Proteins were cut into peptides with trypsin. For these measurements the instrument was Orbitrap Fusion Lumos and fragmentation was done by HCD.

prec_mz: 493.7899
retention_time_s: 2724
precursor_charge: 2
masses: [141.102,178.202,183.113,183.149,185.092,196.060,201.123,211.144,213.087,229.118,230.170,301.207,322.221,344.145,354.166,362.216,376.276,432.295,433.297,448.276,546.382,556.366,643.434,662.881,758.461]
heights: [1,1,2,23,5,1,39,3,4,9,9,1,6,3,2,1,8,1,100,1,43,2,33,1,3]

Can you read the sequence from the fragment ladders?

Precursor record: m/z 493.7899 | charge 2+ | neutral mass 985.565 Da.

Stepping through the y ions from the C-terminus, beginning from water plus a proton (19.018):
y1 376.276: +357.258 = K(+229.16)
y2 433.297: +57.021 = G
y3 546.382: +113.085 = L/I
y4 643.434: +97.052 = P
y5 758.461: +115.027 = D
Going from the last y ion to the whole peptide (MH+): 228.11 = a gap (could be D + L/I, or E + V, or M + P, in either order)

Reading from the N-terminal end, the b series starts at a proton (1.007):
b2 229.118: +228.111 = a gap (could be D + L/I, or E + V, or M + P, in either order)
b3 344.145: +115.027 = D

That gives [228.111]DPLGK(tmt); these steps do not settle the rest. Mass does not tell L from I, so L stands for either.

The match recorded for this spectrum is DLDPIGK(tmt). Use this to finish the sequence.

228.111 = DL (calculated 228.111)
Its calculated mass is 985.565 Da, and the precursor gives 985.565.

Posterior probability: 0.98
Fragment matches:
183.15	PI-CO internal
185.09	DP-CO internal
201.12	a_2
211.14	PI internal
213.09	DP internal
229.12	b_2
230.17	tag ion
322.22	y_4++
344.15	b_3
376.28	y_1
433.30	y_2
546.38	y_3
643.43	y_4
758.46	y_5